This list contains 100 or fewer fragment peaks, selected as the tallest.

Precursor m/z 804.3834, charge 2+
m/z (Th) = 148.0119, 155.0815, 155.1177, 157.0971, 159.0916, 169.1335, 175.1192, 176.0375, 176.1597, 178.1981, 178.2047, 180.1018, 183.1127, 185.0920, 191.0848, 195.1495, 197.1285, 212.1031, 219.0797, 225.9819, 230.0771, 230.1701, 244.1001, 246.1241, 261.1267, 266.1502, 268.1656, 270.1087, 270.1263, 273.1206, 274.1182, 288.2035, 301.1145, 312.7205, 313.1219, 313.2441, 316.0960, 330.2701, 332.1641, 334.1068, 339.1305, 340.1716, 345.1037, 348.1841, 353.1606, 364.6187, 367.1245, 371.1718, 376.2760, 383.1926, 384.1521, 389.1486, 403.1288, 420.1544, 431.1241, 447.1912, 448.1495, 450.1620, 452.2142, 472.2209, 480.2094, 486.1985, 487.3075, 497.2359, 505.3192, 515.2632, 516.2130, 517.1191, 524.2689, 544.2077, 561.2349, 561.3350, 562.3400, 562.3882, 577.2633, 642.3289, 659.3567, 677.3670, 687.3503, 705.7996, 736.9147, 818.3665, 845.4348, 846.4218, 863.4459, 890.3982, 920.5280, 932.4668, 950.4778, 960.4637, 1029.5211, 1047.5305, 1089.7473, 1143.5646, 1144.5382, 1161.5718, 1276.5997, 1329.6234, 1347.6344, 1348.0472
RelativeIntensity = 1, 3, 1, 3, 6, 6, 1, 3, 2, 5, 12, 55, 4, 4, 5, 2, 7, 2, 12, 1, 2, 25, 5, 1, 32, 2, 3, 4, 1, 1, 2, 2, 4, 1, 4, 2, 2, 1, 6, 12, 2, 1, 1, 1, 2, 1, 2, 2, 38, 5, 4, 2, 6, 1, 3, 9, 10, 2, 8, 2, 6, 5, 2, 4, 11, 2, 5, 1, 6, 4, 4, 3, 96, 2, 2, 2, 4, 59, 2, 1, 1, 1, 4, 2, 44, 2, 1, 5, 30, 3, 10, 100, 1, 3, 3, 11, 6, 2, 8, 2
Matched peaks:
376.2760 y1
505.3192 y2
562.3400 y3
677.3670 y4
863.4459 y5
950.4778 y6
1047.5305 y7
524.2689 y7²⁺
1161.5718 y8
1276.5997 y9
1347.6344 y10
261.1267 b2
332.1641 b3
447.1912 b4
561.2349 b5
487.3075 y2-H2O
659.3567 y4-H2O
845.4348 y5-H2O
846.4218 y5-NH3
932.4668 y6-H2O
1029.5211 y7-H2O
515.2632 y7-H2O²⁺
1143.5646 y8-H2O
1144.5382 y8-NH3
1329.6234 y10-H2O
197.1285 b2-CH4SO
268.1656 b3-CH4SO
383.1926 b4-CH4SO
497.2359 b5-CH4SO
544.2077 b5-NH3
157.0971 int(PS-CO)
185.0920 int(PS)
191.0848 int(M[Oxidation]A-CO)
212.1031 int(NP)
219.0797 int(M[Oxidation]A)
230.0771 int(DN)
246.1241 int(SW-CO)
274.1182 int(SW)
301.1145 int(ADN)
334.1068 int(M[Oxidation]AD)
353.1606 int(PSW-H2O)
371.1718 int(PSW)
389.1486 int(SWD)
448.1495 int(M[Oxidation]ADN)
486.1985 int(PSWD)
159.0916 immonium W
230.1701 intact tag
Match: IM[Oxidation]ADNPSWDGEK[TMT6plex]
Confidence: 0.99
Chemical formula: C66[13C]4H107N16[15N]O24S
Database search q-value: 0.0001
Source protein: Pre-mRNA-processing-splicing factor 8 (Prpf8, Q99PV0)
Protein positions: 2199-2210
Protein's organism: Mus musculus
Observed mass: 1606.752 Da
Residues whose order the peaks leave open: I1-M2

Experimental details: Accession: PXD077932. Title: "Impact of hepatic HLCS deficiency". Taxonomy: Mus musculus. Conditions of this sample: run type: fraction series; material: liver; genotype: Hlcs floxed; time: 24 h fasted; tmt mix: eGFP-injected control and iCre-injected Hlcs liver knockout; fraction: 6. The proteins underwent trypsin digestion. How were the spectra acquired? On Orbitrap Fusion Lumos, using HCD.